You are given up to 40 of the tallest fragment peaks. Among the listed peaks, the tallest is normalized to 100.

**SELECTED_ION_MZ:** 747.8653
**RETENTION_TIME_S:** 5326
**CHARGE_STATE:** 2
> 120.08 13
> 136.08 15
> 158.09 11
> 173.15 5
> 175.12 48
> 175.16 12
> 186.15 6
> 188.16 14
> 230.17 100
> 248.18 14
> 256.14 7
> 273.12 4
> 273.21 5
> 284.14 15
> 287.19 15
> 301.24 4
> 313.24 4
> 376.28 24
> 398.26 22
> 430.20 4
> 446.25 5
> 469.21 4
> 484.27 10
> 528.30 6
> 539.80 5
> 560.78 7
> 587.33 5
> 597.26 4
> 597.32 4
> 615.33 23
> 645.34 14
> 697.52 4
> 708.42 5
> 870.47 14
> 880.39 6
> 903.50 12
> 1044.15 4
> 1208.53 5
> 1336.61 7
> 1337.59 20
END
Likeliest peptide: [TMT6plex]-GPSGSPWYGSDR [90%]
Elemental formula: C63[13C]4H96N17[15N]O21; Monoisotopic mass: 1493.7102 Da; Mass error: +3.9 ppm; Share of listed intensity explained: 49%; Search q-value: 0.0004; Precursor neutral mass: 1493.716 Da; Order not fixed by the main ion series: P2-G4, P6-W7, Y8-D11
Peak assignments: y1 at 175.12, y5 at 597.26, y7 at 880.39, y11 at 1208.53, b1 at 287.19, b4 at 528.30, b5 at 615.33, y1-NH3 at 158.09, y2-NH3 at 273.12, b5-H2O at 597.32, a5 at 587.33, imm Y at 136.08, cleaved tag at 230.17

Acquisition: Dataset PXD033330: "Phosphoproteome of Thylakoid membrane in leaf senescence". This one is from Arabidopsis thaliana. Sample conditions: material: leaf thylakoid membrane; extract: phosphopeptides (Fe3+-NTA IMAC enrichment); fraction: 03. Cleavage enzyme: trypsin. The spectra were recorded on Q Exactive.